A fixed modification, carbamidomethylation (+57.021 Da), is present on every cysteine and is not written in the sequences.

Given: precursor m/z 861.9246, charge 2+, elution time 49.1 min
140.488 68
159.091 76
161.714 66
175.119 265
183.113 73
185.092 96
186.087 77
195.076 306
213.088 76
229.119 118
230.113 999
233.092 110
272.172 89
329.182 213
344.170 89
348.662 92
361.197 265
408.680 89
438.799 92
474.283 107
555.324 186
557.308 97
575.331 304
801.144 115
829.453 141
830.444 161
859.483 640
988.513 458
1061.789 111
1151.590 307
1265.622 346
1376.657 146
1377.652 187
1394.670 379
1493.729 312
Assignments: {"y1 +R": 175.119, "y2 +W": 361.197, "y3 +I": 474.283, "y4 +T": 575.331, "y7 +GQV": 859.483, "y8 +E": 988.513, "y9 +Y": 1151.590, "y10 +N": 1265.622, "y11 +E": 1394.670, "y12 +V": 1493.729, "b2 +TQ": 230.113, "b3 +V": 329.182, "y2-NH3": 344.170, "y11-H2O": 1376.657, "y11-NH3": 1377.652, "b2-NH3": 213.088, "GQ internal": 186.087, "VE internal": 229.119, "immonium W": 159.091}
Assignment: TQVENYEGQVTIWR
Estimated probability: 99%
Could also be: n/a
Monoisotopic mass: 1721.8373 Da
Precursor error: -1.5 ppm
Bonds covered: 10 of 13
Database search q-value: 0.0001
Order not fixed by the main ion series: T1-Q2, G8-V10

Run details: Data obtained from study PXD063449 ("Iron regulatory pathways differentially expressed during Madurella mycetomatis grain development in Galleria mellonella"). The biological material was derived from Madurella mycetomatis. Recorded for this sample: strain: MM55; material: mycelia; treatment: iron limitation; time: 7 days; medium: iron-deplete yeast nitrogen base with glucose and glutamine, pH 6.5; extract: SDS lysate, FASP tryptic digest. Digest: trypsin. Instrument: Q Exactive, HCD.